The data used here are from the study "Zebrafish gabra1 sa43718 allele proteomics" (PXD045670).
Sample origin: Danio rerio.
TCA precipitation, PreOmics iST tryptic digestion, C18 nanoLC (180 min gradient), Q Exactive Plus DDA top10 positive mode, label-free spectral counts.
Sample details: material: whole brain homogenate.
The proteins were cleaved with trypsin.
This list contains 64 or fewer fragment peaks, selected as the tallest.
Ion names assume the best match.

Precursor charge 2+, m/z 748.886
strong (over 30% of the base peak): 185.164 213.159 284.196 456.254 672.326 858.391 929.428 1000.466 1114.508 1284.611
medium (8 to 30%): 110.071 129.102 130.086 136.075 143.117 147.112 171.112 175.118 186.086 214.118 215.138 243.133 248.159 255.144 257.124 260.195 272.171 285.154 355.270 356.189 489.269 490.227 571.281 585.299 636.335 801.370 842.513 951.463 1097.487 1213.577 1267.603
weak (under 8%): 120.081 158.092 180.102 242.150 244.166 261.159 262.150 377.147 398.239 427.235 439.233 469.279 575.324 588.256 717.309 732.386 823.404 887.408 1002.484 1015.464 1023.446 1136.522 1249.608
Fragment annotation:
- 175.118: y1 +R
- 272.171: y2 +P
- 456.254: y4 +PS
- 585.299: y5 +E
- 672.326: y6 +S
- 801.370: y7 +E
- 858.391: y8 +G
- 929.428: y9 +A
- 1000.466: y10 +A
- 1114.508: y11 +N
- 1213.577: y12 +V
- 1284.611: y13 +A
- 213.159: b2 +IV
- 284.196: b3 +A
- 158.092: y1-NH3
- 255.144: y2-NH3
- 1097.487: y11-NH3
- 185.164: a2
- 143.117: int VA-CO
- 171.112: int VA
- 186.086: int NA
- 214.118: int VN
- 257.124: int NAA
- 285.154: int AVN
- 356.189: int AVNA
Ranking: {"IVAVNAAGESEPSPR": "99%"}
Chemical formula: C63H105N19O23; Monoisotopic mass: 1495.7631 Da; Intensity explained: 72%; Backbone bonds with an ion: 12 of 14; Species: Danio rerio; Observed mass: 1495.757 Da; Stretches of unproven order: I1-V2, P12-S13